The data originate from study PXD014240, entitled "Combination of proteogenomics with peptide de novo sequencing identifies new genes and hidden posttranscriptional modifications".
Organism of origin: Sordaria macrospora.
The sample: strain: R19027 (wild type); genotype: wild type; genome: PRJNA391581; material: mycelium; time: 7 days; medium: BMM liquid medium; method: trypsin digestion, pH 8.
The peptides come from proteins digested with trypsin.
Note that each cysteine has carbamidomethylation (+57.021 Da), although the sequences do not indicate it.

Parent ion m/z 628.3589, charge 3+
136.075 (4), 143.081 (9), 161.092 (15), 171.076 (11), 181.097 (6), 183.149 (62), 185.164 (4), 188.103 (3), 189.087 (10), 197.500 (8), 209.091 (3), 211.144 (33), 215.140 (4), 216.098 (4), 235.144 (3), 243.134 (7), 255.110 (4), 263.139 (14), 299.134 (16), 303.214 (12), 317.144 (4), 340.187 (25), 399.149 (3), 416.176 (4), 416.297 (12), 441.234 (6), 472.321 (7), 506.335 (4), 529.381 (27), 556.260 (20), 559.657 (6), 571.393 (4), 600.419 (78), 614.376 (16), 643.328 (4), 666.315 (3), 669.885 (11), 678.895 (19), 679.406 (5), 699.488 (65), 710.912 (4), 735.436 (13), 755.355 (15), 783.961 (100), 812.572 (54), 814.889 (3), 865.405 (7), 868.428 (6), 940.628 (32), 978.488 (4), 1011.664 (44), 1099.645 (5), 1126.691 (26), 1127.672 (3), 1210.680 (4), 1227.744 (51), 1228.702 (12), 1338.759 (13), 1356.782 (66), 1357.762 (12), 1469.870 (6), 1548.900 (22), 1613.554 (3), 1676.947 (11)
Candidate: TSQPIETDAQLVALLRK 99%
Chemical formula: C82H143N23O27
Precursor mass error: +1.3 ppm
Matched intensity: 83%
Cleavages seen: 14 of 16
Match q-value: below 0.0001
Organism: Sordaria macrospora
Measured neutral mass: 1882.055 Da
What each peak is:
a2+	161.09
b2-H2O+	171.08
int(PI-CO)	183.15
int(SQ-CO)	188.10
b2+	189.09
int(PI)	211.14
int(IE-CO)	215.14
int(SQ)	216.10
int(IE)	243.13
b3-H2O+	299.13
y2+	303.21
b3+	317.14
int(PIE)	340.19
int(TDAQ)	416.18
y3+	416.30
int(PIET)	441.23
y9++	506.34
y4+	529.38
int(PIETD)	556.26
y5+	600.42
y11++	614.38
y12-H2O++	669.89
y12++	678.90
y6+	699.49
y13++	735.44
y14++	783.96
y7+	812.57
y8+	940.63
y9+	1011.66
y10+	1126.69
y11+	1227.74
y12-H2O+	1338.76
y12+	1356.78
y13+	1469.87
y14-H2O+	1548.90